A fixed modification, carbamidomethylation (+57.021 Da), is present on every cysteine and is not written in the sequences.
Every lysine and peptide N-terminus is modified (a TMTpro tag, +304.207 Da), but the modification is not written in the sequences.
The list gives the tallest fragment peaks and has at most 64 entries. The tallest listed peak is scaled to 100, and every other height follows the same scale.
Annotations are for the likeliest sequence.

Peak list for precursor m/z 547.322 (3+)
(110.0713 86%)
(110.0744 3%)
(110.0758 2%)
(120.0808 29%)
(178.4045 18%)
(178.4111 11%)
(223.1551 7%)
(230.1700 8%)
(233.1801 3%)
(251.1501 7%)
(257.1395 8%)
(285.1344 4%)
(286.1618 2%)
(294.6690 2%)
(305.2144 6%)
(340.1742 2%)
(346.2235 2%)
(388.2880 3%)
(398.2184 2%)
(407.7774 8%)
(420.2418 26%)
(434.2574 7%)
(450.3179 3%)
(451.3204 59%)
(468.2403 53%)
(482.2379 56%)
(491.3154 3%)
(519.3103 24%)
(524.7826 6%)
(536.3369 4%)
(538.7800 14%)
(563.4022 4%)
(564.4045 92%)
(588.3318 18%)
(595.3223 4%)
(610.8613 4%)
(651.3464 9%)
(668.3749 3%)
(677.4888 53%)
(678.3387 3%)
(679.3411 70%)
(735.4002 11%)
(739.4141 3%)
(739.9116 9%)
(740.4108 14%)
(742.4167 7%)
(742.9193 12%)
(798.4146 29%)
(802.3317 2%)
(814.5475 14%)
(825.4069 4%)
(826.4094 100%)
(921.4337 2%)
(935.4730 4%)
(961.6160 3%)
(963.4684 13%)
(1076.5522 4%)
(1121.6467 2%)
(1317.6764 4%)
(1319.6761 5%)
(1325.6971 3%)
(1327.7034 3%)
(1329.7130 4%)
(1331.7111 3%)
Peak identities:
immonium H 110.07
immonium F 120.08
internal-HL-CO 223.16
internal-HL 251.15
internal-FH-CO 257.14
internal-FH 285.13
whole tag 305.21
internal-FHL 398.22
y4++ 407.78
b1 420.24
y1 451.32
b5++ 482.24
a2 491.32
b2 519.31
b6++ 538.78
y2 564.40
b7++ 595.32
y7++ 610.86
a3 651.35
y3 677.49
b3 679.34
a4 798.41
y4 814.55
b4 826.41
a5 935.47
y5 961.62
b5 963.47
b6 1076.55
y6 1121.65
Candidate: DVCFHLLK (0.99)
Molecular formula: C63[13C]14H124N14[15N]4O18S | Calculated mass: 1638.9413 Da | Intensity explained: 75% | Cleavages seen: 7 of 7 | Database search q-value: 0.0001 | Source protein: Nuclear pore complex protein Nup98-Nup96 (NUP98, P52948) | Protein positions: 1490-1497 | Organism: Homo sapiens | Precursor neutral mass: 1638.944 Da

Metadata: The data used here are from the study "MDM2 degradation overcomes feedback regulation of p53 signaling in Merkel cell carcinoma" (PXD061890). Sample origin: Homo sapiens. Digestion enzyme: trypsin. The mass spectrometer used was Orbitrap Fusion Lumos, with HCD as the fragmentation method.